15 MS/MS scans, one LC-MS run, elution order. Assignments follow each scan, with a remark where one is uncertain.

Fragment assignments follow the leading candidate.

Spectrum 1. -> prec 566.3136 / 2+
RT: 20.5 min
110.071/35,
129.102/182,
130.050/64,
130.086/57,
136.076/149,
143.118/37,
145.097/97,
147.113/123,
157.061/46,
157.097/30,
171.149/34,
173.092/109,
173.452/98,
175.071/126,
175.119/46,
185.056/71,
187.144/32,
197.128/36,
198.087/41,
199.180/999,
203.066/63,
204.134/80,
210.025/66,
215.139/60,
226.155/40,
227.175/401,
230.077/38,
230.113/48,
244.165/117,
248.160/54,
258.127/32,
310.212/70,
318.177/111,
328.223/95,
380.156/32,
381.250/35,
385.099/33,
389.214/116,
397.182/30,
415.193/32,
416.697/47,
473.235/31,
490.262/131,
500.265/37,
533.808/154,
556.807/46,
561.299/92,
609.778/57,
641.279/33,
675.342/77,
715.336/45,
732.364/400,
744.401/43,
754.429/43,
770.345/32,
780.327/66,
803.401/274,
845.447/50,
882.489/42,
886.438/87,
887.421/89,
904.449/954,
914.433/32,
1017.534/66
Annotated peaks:
y1+ +K: 147.113
y2+ +G: 204.134
y3+ +N: 318.177
y4+ +A: 389.214
y5+ +T: 490.262
y6+ +A: 561.299
y7+ +N: 675.342
y8+ +G: 732.364
y9+ +A: 803.401
y10+ +T: 904.449
y11+ +I: 1017.534
b2+ +II: 227.175
b3+ +T: 328.223
y1-H2O+: 129.102
y1-NH3+: 130.086
y5-NH3+: 473.235
y8-NH3+: 715.336
y10-H2O+: 886.438
y10-NH3+: 887.421
y11-H2O++: 500.265
b3-H2O+: 310.212
b4-H2O+: 381.250
a2+: 199.180
precursor-H2O++: 556.807
internal-TA-CO: 145.097
internal-TA: 173.092
internal-IT-CO: 187.144
internal-IT-H2O: 197.128
internal-IT: 215.139
internal-TAG: 230.113
Putative peptide: IITAGNATANGK via the M+1 peak
Confidence: 99%

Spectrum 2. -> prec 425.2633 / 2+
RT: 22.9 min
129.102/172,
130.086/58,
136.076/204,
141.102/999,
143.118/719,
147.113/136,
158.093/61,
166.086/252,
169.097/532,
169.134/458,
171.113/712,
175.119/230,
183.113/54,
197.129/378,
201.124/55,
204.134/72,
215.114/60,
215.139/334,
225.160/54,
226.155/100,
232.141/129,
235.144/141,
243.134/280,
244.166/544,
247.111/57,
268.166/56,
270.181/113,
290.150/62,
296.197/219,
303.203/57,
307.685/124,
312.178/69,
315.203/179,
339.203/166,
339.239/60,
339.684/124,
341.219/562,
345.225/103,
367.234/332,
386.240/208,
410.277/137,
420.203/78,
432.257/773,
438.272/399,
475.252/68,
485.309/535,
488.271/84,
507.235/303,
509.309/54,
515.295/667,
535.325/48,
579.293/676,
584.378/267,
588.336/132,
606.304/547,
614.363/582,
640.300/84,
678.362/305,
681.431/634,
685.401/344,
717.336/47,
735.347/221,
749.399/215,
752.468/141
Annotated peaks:
y1+ +K: 147.113
y2+ +P: 244.166
y3+ +A: 315.203
y4+ +A: 386.240
y5+ +V: 485.309
y6+ +V: 584.378
y7+ +P: 681.431
y7++: 341.219
y8+ +A: 752.468
b2+ +PA: 169.097
b6+: 535.325
y1-H2O+: 129.102
y1-NH3+: 130.086
y2-H2O+: 226.155
b8-H2O+: 685.401
a2+: 141.102
internal-APV: 268.166
internal-VVA: 270.181
internal-PVV: 296.197
internal-VAAP: 339.203
internal-APVV: 367.234
internal-PVVAA: 438.272
Putative peptide: PAPVVAAPK
Confidence: 99%

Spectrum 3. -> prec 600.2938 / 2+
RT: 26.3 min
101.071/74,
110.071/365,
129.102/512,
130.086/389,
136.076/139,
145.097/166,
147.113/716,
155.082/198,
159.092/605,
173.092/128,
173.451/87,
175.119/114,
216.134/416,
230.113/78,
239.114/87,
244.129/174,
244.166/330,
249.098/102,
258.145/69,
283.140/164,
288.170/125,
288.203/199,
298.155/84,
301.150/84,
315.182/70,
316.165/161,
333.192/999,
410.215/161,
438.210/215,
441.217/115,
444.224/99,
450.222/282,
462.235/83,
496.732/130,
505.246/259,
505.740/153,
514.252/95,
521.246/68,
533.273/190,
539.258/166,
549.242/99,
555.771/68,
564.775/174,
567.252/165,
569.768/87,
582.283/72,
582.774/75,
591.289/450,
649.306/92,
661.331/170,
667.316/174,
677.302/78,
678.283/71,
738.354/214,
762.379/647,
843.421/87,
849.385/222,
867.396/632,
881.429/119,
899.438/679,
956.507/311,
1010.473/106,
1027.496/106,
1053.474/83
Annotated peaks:
y1+ +K: 147.113
y2+ +W: 333.192
y3+ +E: 462.235
y4+ +A: 533.273
y5+ +Q: 661.331
y6+ +T: 762.379
y7+ +H: 899.438
y7++: 450.222
y8+ +Q: 1027.496
y8++: 514.252
y9++ +T: 564.775
b2+ +AT: 173.092
b3+ +Q: 301.150
b4+ +H: 438.210
b5+ +T: 539.258
b6+ +Q: 667.316
b7+ +A: 738.354
b8+ +E: 867.396
b9+ +W: 1053.474
y1-H2O+: 129.102
y1-NH3+: 130.086
y2-H2O+: 315.182
y2-NH3+: 316.165
y3-H2O+: 444.224
y7-H2O+: 881.429
y7-H2O++: 441.217
y8-NH3+: 1010.473
y8-H2O++: 505.246
y8-NH3++: 505.740
y9-H2O++: 555.771
b2-H2O+: 155.082
b3-H2O+: 283.140
b5-H2O+: 521.246
b6-H2O+: 649.306
b8-H2O+: 849.385
a2+: 145.097
a4+: 410.215
precursor-H2O++: 591.289
internal-TQ: 230.113
internal-HT: 239.114
Q immonium: 101.071
H immonium: 110.071
W immonium: 159.092
Putative peptide: ATQHTQAEWK
Confidence: 99%

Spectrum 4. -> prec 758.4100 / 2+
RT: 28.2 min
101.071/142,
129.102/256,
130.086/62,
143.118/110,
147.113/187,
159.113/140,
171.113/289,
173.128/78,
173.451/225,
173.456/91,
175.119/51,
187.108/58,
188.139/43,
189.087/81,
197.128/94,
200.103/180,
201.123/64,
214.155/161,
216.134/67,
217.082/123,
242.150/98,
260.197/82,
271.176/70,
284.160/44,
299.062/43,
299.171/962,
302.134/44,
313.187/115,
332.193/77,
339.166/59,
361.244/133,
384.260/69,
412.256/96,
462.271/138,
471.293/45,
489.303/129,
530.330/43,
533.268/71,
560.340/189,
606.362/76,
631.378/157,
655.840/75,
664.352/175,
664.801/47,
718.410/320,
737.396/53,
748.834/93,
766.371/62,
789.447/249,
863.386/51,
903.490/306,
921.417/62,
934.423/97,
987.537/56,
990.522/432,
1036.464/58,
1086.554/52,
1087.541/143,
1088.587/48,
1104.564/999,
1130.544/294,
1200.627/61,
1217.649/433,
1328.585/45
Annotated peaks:
y1+ +K: 147.113
y2+ +I: 260.197
y3+ +T: 361.244
y4+ +Q: 489.303
y5+ +A: 560.340
y6+ +A: 631.378
y7+ +S: 718.410
y8+ +A: 789.447
y9+ +N: 903.490
y10+ +S: 990.522
y11+ +N: 1104.564
y12+ +I: 1217.649
b2+ +VA: 171.113
b3+ +Q: 299.171
b4+ +I: 412.256
y1-H2O+: 129.102
y1-NH3+: 130.086
y4-H2O+: 471.293
y11-H2O+: 1086.554
y11-NH3+: 1087.541
y12-NH3+: 1200.627
y13-H2O++: 664.352
a2+: 143.118
a3+: 271.176
a4+: 384.260
internal-AQ: 200.103
internal-QI-CO: 214.155
internal-QI: 242.150
internal-AQI: 313.187
Q immonium: 101.071
Putative peptide: VAQINSNASAAQTIK
Confidence: 99%

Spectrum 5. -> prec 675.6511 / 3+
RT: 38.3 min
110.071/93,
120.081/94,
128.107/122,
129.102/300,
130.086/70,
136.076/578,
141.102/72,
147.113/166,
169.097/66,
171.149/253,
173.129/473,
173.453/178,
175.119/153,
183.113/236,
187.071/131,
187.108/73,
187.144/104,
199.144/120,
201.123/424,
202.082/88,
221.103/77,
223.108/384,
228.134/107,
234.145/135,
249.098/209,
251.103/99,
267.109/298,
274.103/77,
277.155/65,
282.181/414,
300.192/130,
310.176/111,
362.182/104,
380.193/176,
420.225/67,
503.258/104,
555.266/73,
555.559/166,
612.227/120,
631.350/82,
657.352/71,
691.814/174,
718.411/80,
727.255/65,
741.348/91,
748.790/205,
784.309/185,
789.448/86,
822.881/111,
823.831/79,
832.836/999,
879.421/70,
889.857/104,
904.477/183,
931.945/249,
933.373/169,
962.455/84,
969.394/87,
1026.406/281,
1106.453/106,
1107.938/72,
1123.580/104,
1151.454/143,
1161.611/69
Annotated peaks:
y1+ +R: 175.119
y4+ +VND: 503.258
y5+ +K: 631.350
y8+ +SDE: 962.455
y9++ +F: 555.266
y12++ +TGD: 691.814
y13++ +V: 741.348
y14++ +Y: 822.881
y15++ +L: 879.421
b2+ +EH: 267.109
b3+ +L: 380.193
b2-H2O+: 249.098
b3-H2O+: 362.182
internal-TGD: 274.103
H immonium: 110.071
F immonium: 120.081
Y immonium: 136.076
Putative peptide: EHLYVTGDFSDEKVNDR via the M+1 peak
Confidence: 99%

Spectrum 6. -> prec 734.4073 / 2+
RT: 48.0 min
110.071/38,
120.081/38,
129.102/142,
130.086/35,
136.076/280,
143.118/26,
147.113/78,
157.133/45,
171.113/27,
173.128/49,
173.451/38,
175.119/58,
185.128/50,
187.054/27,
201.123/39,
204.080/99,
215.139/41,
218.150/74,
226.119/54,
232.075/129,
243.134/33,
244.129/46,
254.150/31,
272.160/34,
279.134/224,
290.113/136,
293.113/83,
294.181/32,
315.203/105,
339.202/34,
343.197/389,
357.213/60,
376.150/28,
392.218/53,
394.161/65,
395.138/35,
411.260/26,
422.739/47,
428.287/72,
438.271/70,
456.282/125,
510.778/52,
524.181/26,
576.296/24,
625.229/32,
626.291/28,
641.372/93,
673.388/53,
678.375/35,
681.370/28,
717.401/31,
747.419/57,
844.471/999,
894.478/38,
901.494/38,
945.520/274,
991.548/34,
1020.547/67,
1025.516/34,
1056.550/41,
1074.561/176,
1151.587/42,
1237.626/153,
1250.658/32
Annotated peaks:
y1+ +K: 147.113
y2+ +A: 218.150
y12++: 641.372
b7+: 681.370
b10+ +PLE: 1020.547
b10++: 510.778
b11+ +M: 1151.587
b11++: 576.296
b12+ +V: 1250.658
y1-H2O+: 129.102
y1-NH3+: 130.086
y2-NH3+: 201.123
Putative peptide: AN(+0.98)GRPIAPLEMVAK
Confidence: 60%

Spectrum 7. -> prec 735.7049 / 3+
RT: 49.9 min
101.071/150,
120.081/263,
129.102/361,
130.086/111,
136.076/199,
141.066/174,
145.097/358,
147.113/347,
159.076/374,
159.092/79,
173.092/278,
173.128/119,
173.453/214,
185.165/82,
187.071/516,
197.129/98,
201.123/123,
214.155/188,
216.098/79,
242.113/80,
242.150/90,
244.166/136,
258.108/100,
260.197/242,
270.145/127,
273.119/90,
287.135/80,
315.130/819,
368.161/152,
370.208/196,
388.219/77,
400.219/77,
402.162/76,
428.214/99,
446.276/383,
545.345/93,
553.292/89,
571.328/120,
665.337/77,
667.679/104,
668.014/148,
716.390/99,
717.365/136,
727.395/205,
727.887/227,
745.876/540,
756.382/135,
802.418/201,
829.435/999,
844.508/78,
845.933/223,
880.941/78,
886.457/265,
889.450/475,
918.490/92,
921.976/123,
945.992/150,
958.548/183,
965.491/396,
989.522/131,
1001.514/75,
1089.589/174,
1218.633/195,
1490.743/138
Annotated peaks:
y1+ +K: 147.113
y2+ +L: 260.197
y3+ +W: 446.276
y4+ +V: 545.345
y6+ +NK(+57.02): 844.508
y7+ +N: 958.548
y8+ +M: 1089.589
y9+ +E: 1218.633
y11++ +SQ: 717.365
y12+ +G: 1490.743
y12++: 745.876
y13++ +I: 802.418
y14++ +S: 845.933
y15++ +S: 889.450
y16++ +I: 945.992
b2+ +GE: 187.071
b3+ +Q: 315.130
b4+ +I: 428.214
y1-H2O+: 129.102
y1-NH3+: 130.086
y10-NH3++: 665.337
y15-NH3++: 880.941
y17-NH3++: 1001.514
a2+: 159.076
a3+: 287.135
a4+: 400.219
internal-IS-CO: 173.128
internal-IS: 201.123
internal-QI-CO: 214.155
internal-SQ: 216.098
internal-QI: 242.150
internal-EQ: 258.108
internal-GSQ: 273.119
internal-GSQE: 402.162
Q immonium: 101.071
W immonium: 159.092
Putative peptide: GEQISSIGSQEMNNK(+57.02)VWLK
Confidence: 75%

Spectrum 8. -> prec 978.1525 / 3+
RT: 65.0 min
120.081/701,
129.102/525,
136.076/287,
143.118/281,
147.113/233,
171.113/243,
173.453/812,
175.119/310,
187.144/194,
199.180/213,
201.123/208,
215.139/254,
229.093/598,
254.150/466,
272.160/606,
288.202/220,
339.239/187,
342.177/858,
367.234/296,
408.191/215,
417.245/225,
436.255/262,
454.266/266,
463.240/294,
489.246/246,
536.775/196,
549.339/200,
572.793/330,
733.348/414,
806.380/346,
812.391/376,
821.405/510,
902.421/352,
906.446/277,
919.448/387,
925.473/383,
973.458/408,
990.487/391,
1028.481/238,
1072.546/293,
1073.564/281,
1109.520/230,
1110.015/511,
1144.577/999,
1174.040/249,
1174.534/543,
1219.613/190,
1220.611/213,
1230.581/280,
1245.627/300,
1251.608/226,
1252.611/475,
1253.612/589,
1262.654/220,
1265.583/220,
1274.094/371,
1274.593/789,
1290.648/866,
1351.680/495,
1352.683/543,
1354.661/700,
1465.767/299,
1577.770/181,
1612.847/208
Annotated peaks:
y1+ +K: 147.113
y3+ +TC(+57.02): 408.191
y7+: 806.380
y10+ +PQL: 1144.577
y10++: 572.793
y11+ +T: 1245.627
y16++: 821.405
b6++: 342.177
b7+ +E: 812.391
b8+ +I: 925.473
b8++: 463.240
b9+ +F: 1072.546
b9++: 536.775
b10+ +F: 1219.613
b11+ +A: 1290.648
y1-H2O+: 129.102
y4-H2O+: 489.246
a11+: 1262.654
internal-GNG: 229.093
F immonium: 120.081
b10+ isotope: 1220.611
Putative peptide: RDPNVTEIFFAPGNGATPQLGQNVTC(+57.02)K via the M+1 peak
Confidence: 90%

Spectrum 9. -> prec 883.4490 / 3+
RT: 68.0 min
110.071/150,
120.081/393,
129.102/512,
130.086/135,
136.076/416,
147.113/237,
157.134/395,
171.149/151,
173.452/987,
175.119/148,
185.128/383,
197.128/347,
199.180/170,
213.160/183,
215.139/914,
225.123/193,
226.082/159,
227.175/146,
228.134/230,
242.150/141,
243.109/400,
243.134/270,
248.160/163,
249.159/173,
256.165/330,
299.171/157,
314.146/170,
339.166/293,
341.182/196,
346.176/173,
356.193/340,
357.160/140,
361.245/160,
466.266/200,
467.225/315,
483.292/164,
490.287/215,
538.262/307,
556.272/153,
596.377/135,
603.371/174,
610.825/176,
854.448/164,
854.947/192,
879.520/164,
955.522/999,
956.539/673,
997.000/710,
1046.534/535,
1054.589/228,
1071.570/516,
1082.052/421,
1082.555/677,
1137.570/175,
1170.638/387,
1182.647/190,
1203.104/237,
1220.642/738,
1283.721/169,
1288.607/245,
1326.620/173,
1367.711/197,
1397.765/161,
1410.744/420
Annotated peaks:
y1+ +K: 147.113
y2+ +T: 248.160
y3+ +L: 361.245
y4+ +E: 490.287
y5+ +I: 603.371
y7+ +YI: 879.520
y10+ +PDE: 1220.642
y10++: 610.825
y11+ +F: 1367.711
y14++ +PDK: 854.448
y17++ +GNN: 997.000
y18++ +V: 1046.534
y19++ +A: 1082.052
y21++ +NQ: 1203.104
b2+ +EI: 243.134
b5+ +NQA: 556.272
y1-H2O+: 129.102
y1-NH3+: 130.086
y20-NH3++: 1137.570
b2-H2O+: 225.123
b3-H2O+: 339.166
b4-H2O+: 467.225
b5-H2O+: 538.262
a2+: 215.139
internal-II-CO: 199.180
internal-II: 227.175
internal-IN: 228.134
internal-NQ: 243.109
internal-QAV: 299.171
internal-NQA: 314.146
internal-PDK: 341.182
internal-INQ: 356.193
F immonium: 120.081
Y immonium: 136.076
y14++ isotope: 854.947
y19++ isotope: 1082.555
Putative peptide: EINQAVGNNPDKFPDEYIIELTK via the M+1 peak
Confidence: 99%

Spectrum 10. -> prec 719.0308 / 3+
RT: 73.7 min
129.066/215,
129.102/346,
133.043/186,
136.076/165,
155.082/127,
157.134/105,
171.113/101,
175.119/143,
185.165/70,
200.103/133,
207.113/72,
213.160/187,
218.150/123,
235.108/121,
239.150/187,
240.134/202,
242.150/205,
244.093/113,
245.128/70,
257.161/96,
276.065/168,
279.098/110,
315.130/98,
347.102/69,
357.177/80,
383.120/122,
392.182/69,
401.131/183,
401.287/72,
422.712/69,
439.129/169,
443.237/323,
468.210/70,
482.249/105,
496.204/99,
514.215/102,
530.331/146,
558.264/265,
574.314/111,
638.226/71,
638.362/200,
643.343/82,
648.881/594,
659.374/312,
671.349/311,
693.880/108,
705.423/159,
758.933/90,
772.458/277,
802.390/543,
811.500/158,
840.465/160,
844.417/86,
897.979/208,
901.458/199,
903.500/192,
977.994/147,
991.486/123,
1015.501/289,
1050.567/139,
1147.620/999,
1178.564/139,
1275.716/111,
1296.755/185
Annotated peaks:
y1+ +R: 175.119
y3+ +LI: 401.287
y4+ +E: 530.331
y5+ +E: 659.374
y6+ +I: 772.458
y7+ +M: 903.500
y8+ +F: 1050.567
y9+ +P: 1147.620
y9++: 574.314
y10+ +K: 1275.716
y10++: 638.362
y12++ +IQ: 758.933
y13++ +Y: 840.465
y14++ +D: 897.979
y15++ +C(+57.02): 977.994
b2+ +AG: 129.066
b3+ +A: 200.103
b6+ +C(+57.02)DY: 638.226
y11-NH3++: 693.880
internal-AC(+57.02)D: 347.102
internal-DYI: 392.182
internal-C(+57.02)DY: 439.129
C(cam) immonium: 133.043
Y immonium: 136.076
Putative peptide: AGAC(+57.02)DYIQKPFMIEELIR via the M+1 peak
Confidence: 99%

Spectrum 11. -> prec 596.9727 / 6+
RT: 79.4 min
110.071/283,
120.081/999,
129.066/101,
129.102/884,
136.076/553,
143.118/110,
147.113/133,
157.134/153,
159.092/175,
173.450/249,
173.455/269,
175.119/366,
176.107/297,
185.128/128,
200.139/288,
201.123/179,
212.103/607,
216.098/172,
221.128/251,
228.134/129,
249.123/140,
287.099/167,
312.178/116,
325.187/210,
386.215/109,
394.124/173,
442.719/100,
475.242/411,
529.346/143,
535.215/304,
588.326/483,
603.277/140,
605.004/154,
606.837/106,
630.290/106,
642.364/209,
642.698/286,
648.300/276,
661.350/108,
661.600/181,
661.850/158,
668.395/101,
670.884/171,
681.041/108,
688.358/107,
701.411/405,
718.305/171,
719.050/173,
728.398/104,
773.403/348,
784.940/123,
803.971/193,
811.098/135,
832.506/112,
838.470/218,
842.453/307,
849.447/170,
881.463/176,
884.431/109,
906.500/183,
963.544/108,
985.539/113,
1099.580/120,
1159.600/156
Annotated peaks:
y1+ +R: 175.119
y2+ +H: 312.178
y3+ +Y: 475.242
y4+ +I: 588.326
y5+ +L: 701.411
y6+ +H: 838.470
y7+ +F: 985.539
y8+ +N: 1099.580
y9++ +L: 606.837
y10++ +K: 670.884
y11++ +D: 728.398
y12++ +L: 784.940
y13++ +D: 842.453
y14++ +K: 906.500
y15+++ +I: 642.364
y17+++ +DD: 719.050
y18++ +Y: 1159.600
y18+++: 773.403
y19+++ +I: 811.098
y21+++ +PN: 881.463
b2+ +FT: 249.123
b5+ +DGN: 535.215
b6+ +L: 648.300
b6-H2O+: 630.290
a2+: 221.128
internal-LA-CO: 157.134
internal-LA: 185.128
internal-NL-CO: 200.139
internal-NP: 212.103
internal-TN: 216.098
internal-NL: 228.134
internal-DGN: 287.099
internal-PNI: 325.187
internal-YDD: 394.124
internal-PNIYD: 603.277
internal-PNIYDD: 718.305
H immonium: 110.071
F immonium: 120.081
Y immonium: 136.076
y15+++ isotope: 642.698
Putative peptide: FTDGNLATNPNIYDDIKDLDKLNFHLIYHR via the M+1 peak
Confidence: 98%

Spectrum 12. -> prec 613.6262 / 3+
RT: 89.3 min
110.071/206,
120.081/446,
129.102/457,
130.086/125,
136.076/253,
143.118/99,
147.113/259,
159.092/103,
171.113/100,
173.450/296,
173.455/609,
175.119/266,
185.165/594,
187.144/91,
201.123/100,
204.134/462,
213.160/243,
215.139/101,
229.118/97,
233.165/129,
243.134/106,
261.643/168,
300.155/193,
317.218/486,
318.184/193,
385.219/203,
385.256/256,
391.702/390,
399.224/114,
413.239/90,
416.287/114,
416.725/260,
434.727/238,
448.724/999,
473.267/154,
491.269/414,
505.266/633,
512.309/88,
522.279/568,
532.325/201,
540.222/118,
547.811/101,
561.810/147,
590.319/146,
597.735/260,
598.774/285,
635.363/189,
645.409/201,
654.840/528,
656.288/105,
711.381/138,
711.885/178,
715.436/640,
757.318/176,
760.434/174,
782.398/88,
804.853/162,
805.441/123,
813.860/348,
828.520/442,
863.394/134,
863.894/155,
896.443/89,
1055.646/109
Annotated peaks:
y1+ +R: 175.119
y3+ +PL: 385.256
y4+ +F: 532.325
y5+ +L: 645.409
y6+ +D: 760.434
y10++: 656.288
y12++ +SD: 757.318
y13++ +L: 813.860
y14++ +V: 863.394
b2+ +LV: 213.160
y13-H2O++: 804.853
a2+: 185.165
F immonium: 120.081
W immonium: 159.092
y14++ isotope: 863.894
Putative peptide: LVLSDDWPDDLFPLR with a calcium ion in place of two protons (+37.947 Da) (unlocalised)
Confidence: 90%

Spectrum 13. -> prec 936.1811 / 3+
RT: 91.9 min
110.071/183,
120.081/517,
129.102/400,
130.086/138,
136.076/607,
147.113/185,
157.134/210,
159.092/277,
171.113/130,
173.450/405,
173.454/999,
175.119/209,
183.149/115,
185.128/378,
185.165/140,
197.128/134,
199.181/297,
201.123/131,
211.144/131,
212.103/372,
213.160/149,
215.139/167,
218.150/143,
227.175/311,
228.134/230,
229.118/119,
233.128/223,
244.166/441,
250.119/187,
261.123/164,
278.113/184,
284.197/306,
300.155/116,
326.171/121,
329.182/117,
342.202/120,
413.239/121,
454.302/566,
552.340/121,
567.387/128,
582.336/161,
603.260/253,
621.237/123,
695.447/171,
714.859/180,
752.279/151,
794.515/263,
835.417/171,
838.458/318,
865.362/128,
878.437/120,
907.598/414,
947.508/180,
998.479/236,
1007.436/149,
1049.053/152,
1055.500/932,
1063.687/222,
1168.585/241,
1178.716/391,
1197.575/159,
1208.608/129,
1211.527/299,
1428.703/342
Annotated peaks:
y1+ +K: 147.113
y2+ +P: 244.166
y4+ +PL: 454.302
y5+ +L: 567.387
y5++: 284.197
y6+ +Q: 695.447
y7+ +V: 794.515
y8+ +L: 907.598
y10+ +GV: 1063.687
y11+ +D: 1178.716
b2+ +IL: 227.175
y1-H2O+: 129.102
y1-NH3+: 130.086
b5-H2O+: 552.340
a2+: 199.181
Putative peptide: ILETIM(+15.99)MINNNPNIDGVLVQLPLPK via the M+1 peak
Confidence: 45%
Other possibilities: ILETIMM(+15.99)INNNPNIDGVLVQLPLPK via the M+1 peak 40%
Same sequence; the site is what is uncertain.

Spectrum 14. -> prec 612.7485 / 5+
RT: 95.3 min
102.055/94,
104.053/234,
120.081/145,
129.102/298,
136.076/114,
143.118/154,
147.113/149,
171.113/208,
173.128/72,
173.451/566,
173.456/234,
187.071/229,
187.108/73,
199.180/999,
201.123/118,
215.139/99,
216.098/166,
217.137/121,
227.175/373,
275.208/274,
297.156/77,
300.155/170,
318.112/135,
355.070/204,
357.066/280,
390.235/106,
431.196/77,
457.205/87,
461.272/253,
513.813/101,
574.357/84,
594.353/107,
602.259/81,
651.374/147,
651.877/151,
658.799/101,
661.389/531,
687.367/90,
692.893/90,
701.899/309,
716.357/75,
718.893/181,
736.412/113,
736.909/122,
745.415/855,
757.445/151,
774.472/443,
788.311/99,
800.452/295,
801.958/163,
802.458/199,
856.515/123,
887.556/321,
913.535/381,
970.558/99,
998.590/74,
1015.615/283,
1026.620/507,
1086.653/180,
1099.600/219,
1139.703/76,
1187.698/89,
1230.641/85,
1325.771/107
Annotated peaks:
y1+ +K: 147.113
y2+ +K: 275.208
y3+ +D: 390.235
y4+ +A: 461.272
y5+ +I: 574.357
y6+ +S: 661.389
y7+ +I: 774.472
y8+ +I: 887.556
y9+ +Q: 1015.615
y10+ +A: 1086.653
y11+ +T: 1187.698
y11++: 594.353
y12++ +N: 651.374
y13++ +T: 701.899
y14++ +S: 745.415
y15++ +I: 801.958
b2+ +LI: 227.175
b7+: 757.445
b8+ +V: 856.515
b9+ +G: 913.535
b10+ +I: 1026.620
b10++: 513.813
b11+ +I: 1139.703
b13+ +GE: 1325.771
y1-H2O+: 129.102
y3-NH3++: 187.108
y9-NH3+: 998.590
y13-H2O++: 692.893
y14-H2O++: 736.412
a2+: 199.180
internal-GI-CO: 143.118
internal-GI: 171.113
internal-IS-CO: 173.128
internal-GE: 187.071
internal-IS: 201.123
internal-IT: 215.139
internal-TN: 216.098
internal-IGE: 300.155
internal-GEM: 318.112
internal-IGEM: 431.196
E immonium: 102.055
M immonium: 104.053
y12++ isotope: 651.877
y14-H2O++ isotope: 736.909
y15++ isotope: 802.458
Putative peptide: LITSDKVVGIIGEMISTNTAQIISIADKK via the M+1 peak
Confidence: 99%

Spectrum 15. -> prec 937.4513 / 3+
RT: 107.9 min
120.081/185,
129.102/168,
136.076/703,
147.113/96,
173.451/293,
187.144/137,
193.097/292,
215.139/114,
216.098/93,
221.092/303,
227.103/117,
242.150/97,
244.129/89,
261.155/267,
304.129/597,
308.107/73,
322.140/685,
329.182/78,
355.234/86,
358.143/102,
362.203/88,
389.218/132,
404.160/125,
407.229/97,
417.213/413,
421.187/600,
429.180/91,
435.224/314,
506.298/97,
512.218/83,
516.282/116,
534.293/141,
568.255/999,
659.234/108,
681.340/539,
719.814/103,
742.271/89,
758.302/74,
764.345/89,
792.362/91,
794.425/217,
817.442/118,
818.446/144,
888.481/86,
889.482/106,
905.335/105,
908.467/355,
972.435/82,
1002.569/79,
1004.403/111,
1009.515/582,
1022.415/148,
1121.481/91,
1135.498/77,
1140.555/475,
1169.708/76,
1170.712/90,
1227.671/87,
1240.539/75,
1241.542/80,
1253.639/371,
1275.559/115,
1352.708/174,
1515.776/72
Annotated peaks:
y1+ +K: 147.113
y2+ +N: 261.155
y3+ +C(+57.02): 421.187
y4+ +F: 568.255
y5+ +L: 681.340
y6+ +I: 794.425
y7+ +N: 908.467
y8+ +T: 1009.515
y9+ +M: 1140.555
y10+ +L: 1253.639
y11+ +V: 1352.708
y12+ +Y: 1515.776
b2+ +GY: 221.092
b3+ +T: 322.140
b4+ +I: 435.224
b5+ +V: 534.293
b7+ +DD: 764.345
b10+ +PEM: 1121.481
y1-H2O+: 129.102
y2-NH3+: 244.129
y3-NH3+: 404.160
b3-H2O+: 304.129
b4-H2O+: 417.213
b5-H2O+: 516.282
b9-H2O+: 972.435
b12-H2O+: 1275.559
a2+: 193.097
a4+: 407.229
a5+: 506.298
internal-TI-CO: 187.144
internal-TI: 215.139
internal-TN: 216.098
internal-PE: 227.103
internal-FC(+57.02): 308.107
internal-TNI: 329.182
internal-PEM: 358.143
internal-PEMA: 429.180
F immonium: 120.081
Y immonium: 136.076
Putative peptide: GYTIVDDPEMATYVLMTNILFC(+57.02)NK via the M+2 peak
Confidence: 99%

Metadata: Species in the dataset: Sulfurospirillum multivorans and Sulfurospirillum cavolei NBRC 109482. The sample: material: cells; extract: crude extract, short SDS gel cleanup. Proteolytic enzyme: trypsin. Acquisition: HCD on Orbitrap Fusion.